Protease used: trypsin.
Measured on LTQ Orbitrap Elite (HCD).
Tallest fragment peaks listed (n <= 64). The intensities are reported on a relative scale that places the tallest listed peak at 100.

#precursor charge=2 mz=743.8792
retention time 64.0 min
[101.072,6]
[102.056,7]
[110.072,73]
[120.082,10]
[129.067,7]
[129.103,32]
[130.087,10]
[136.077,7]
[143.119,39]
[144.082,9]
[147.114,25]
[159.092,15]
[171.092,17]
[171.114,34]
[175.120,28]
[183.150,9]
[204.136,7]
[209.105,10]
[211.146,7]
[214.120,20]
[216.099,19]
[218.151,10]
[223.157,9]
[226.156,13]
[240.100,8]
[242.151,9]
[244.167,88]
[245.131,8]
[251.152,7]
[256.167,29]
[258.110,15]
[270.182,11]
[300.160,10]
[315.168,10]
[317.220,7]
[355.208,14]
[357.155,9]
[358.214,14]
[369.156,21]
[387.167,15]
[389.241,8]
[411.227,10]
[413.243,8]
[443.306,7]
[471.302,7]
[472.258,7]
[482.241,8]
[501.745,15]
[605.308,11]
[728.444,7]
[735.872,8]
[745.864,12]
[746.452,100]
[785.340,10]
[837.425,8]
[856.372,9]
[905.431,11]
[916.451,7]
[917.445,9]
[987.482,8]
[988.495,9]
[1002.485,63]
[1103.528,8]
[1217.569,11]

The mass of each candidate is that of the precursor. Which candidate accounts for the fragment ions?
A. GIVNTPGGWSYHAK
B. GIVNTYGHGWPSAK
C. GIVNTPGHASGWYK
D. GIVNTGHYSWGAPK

Choice A (GIVNTPGGWSYHAK). Matched b and y fragment ions: 11 for A, 8 for B, 8 for C and 8 for D.

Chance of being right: 99%
Annotation:
ion	m/z
y1	147.114
y2	218.151
y3	355.208
y5	605.308
y8	905.431
y9	1002.485
y9 2+	501.745
y10	1103.528
y11	1217.569
b2	171.114
b3	270.182
y1-H2O	129.103
y1-NH3	130.087
a2	143.119
int VNT	315.168
immonium H	110.072
immonium Y	136.077
immonium W	159.092